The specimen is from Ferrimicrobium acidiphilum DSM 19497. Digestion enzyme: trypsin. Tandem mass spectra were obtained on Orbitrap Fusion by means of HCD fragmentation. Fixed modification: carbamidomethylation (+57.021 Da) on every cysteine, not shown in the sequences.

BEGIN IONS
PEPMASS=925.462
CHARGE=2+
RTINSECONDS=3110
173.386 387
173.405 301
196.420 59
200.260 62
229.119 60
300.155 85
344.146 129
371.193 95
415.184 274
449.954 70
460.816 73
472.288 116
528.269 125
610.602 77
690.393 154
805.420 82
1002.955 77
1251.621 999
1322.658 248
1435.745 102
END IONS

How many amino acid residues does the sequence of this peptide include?
The peptide has 16 residues.

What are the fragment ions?
* 472.29 = y4
* 690.39 = y6
* 805.42 = y7
* 1251.62 = y10
* 1322.66 = y11
* 1435.75 = y12
* 229.12 = b2
* 344.15 = b3
* 415.18 = b4
* 528.27 = b5
* 300.16 = internal IDA
* 371.19 = internal DALA

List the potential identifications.
1. DIDALAPYWDAFPSLR: very high

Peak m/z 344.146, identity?
The peak at m/z 344.146 is assigned to b3, which represents the first 3 residues (DID), charge 1+.